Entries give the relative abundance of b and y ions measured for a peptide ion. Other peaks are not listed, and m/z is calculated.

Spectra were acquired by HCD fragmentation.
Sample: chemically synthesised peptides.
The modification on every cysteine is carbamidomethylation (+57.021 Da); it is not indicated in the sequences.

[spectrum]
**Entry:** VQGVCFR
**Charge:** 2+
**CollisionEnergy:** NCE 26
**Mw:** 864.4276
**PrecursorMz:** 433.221
#m/z,rel_int,Ion
175.119,47,y1
228.134,200,b2
285.156,43,b3
291.147,11,y4++
322.187,57,y2
383.687,54,y6++
482.218,125,y3
581.286,43,y4
638.308,999,y5
766.366,127,y6

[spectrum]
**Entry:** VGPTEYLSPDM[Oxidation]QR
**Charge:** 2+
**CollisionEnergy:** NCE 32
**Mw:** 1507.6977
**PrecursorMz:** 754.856
#m/z,rel_int,Ion
157.097,21,b2
175.119,63,y1
254.150,20,b3
303.178,36,y2
355.198,22,b4
375.166,11,y6++
450.213,147,y3
484.240,49,b5
565.240,31,y4
647.304,31,b6
662.293,624,y5
676.811,146,y11++
705.322,46,y12++
749.325,999,y6
760.388,27,b7
847.420,16,b8
862.409,641,y7
944.472,10,b9
1025.472,572,y8
1154.515,269,y9
1255.562,141,y10
1352.615,25,y11
1409.637,25,y12

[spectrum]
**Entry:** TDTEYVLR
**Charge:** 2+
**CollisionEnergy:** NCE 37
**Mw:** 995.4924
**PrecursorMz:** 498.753
#m/z,rel_int,Ion
175.119,438,y1
217.082,574,b2
275.671,6,y4++
288.203,223,y2
318.130,57,b3
387.271,328,y3
447.172,11,b4
550.335,999,y4
610.235,2,b5
679.377,420,y5
780.425,735,y6
895.452,179,y7

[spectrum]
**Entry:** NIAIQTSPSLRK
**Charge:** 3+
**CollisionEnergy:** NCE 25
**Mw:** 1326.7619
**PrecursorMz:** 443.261
#m/z,rel_int,Ion
147.113,15,y1
228.134,192,b2
299.171,60,b3
300.695,93,y5++
303.214,7,y2
344.211,23,y6++
394.735,44,y7++
412.255,8,b4
416.298,5,y3
458.764,253,y8++
503.330,23,y4
515.306,206,y9++
540.314,7,b5
550.825,999,y10++
600.383,344,y5
607.367,50,y11++
641.362,9,b6
687.415,116,y6
788.462,195,y7
916.521,93,y8
1029.605,2,y9

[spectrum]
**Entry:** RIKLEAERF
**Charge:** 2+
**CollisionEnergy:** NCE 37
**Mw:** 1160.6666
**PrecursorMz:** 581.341
#m/z,rel_int,Ion
166.086,999,y1
322.187,416,y2
498.801,386,b8++
522.267,328,y4
640.414,500,b5
764.394,336,y6
840.494,427,b7
892.489,534,y7
1005.573,350,y8

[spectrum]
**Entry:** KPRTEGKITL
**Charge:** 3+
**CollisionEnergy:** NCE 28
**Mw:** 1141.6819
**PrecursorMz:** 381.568
#m/z,rel_int,Ion
132.102,86,y1
233.150,251,y2
306.677,2,b5++
335.188,72,b6++
346.234,10,y3
381.224,7,y7++
399.235,45,b7++
455.777,53,b8++
459.274,11,y8++
474.329,3,y4
483.304,4,b4
506.301,29,b9++
507.801,999,y9++
531.350,12,y5
612.346,6,b5
669.368,194,b6
761.440,4,y7
797.463,21,b7

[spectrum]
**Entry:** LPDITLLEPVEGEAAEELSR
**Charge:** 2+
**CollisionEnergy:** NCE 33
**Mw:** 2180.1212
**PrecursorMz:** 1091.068
#m/z,rel_int,Ion
175.119,82,y1
211.144,87,b2
262.151,32,y2
326.171,447,b3
375.235,63,y3
439.255,165,b4
504.278,55,y4
540.303,304,b5
653.387,250,b6
704.357,43,y6
766.471,63,b7
775.394,68,y7
895.513,69,b8
961.458,169,y9
1090.501,57,y10
1286.622,999,y12
1415.665,413,y13
1528.749,280,y14
1641.833,87,y15
1742.881,100,y16

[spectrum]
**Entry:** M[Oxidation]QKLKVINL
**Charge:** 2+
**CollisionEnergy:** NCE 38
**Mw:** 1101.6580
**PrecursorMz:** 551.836
#m/z,rel_int,Ion
132.102,347,y1
246.145,999,y2
276.101,665,b2
359.229,161,y3
372.725,320,b6++
404.196,398,b3
429.267,160,b7++
486.289,42,b8++
517.280,763,b4
586.392,281,y5
645.375,454,b5
699.476,245,y6
744.444,621,b6
827.571,302,y7
857.528,238,b7

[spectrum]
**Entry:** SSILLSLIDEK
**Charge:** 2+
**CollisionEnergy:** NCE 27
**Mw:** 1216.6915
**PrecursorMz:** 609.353
#m/z,rel_int,Ion
147.113,29,y1
175.071,107,b2
276.155,109,y2
288.155,545,b3
391.182,194,y3
401.239,353,b4
409.237,5,y7++
465.779,18,y8++
504.266,148,y4
514.324,82,b5
522.321,43,y9++
565.837,3,y10++
601.356,24,b6
617.350,160,y5
704.383,914,y6
714.440,13,b7
817.467,999,y7
827.524,5,b8
930.551,737,y8
942.551,2,b9
1043.635,108,y9
1130.667,8,y10

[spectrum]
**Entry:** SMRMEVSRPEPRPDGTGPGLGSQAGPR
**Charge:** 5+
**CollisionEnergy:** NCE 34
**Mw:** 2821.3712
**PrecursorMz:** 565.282
#m/z,rel_int,Ion
136.589,9,y2++
165.100,13,y3++
175.119,80,y1
188.094,2,b3++
200.619,10,y4++
219.080,8,b2
264.648,27,y5++
272.172,62,y2
308.164,21,y6++
318.136,3,b5++
329.193,399,y3
336.675,7,y7++
375.181,28,b3
393.217,6,y8++
400.230,585,y4
470.254,4,y10++
486.243,9,b12+++
489.236,73,b8++
528.289,178,y5
537.763,11,b9++
556.936,136,b14+++
575.943,10,b15+++
602.284,138,b10++
609.626,20,b16+++
615.321,113,y6
628.633,325,b17+++
635.264,23,b5
660.984,27,b18+++
672.342,251,y7
679.991,999,b19+++
697.023,18,y21+++
717.686,151,b20+++
728.861,4,b12++
730.045,11,y22+++
734.332,7,b6
736.693,198,b21+++
765.704,52,b22+++
773.060,5,y23+++
785.426,9,y8
808.390,15,b23+++
810.416,6,y17++
821.364,5,b7
834.901,11,b14++
842.448,19,y9
1019.483,9,b19++
1154.591,3,y13

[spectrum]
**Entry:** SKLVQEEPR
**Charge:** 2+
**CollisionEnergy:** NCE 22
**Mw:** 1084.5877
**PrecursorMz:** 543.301
#m/z,rel_int,Ion
175.119,47,y1
216.134,827,b2
272.172,454,y2
329.218,365,b3
401.214,184,y3
428.287,398,b4
435.738,56,y7++
499.785,93,y8++
530.257,301,y4
556.345,91,b5
658.315,744,y5
685.388,99,b6
757.384,765,y6
814.430,318,b7
870.468,999,y7

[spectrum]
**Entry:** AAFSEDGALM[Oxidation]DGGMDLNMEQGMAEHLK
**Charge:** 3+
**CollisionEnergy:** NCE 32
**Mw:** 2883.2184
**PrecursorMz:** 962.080
#m/z,rel_int,Ion
143.081,438,b2
147.113,383,y1
260.197,340,y2
290.150,440,b3
377.182,238,b4
397.256,671,y3
506.225,101,b5
526.298,423,y4
587.273,128,y10++
597.336,697,y5
621.251,149,b6
728.376,287,y6
749.310,165,b8
785.397,999,y7
862.394,90,b9
880.892,100,y16++
913.456,487,y8
1011.923,96,y18++
1042.499,676,y9
1173.539,508,y10
1287.582,775,y11
1515.693,240,y13
1703.755,88,y15
1760.776,123,y16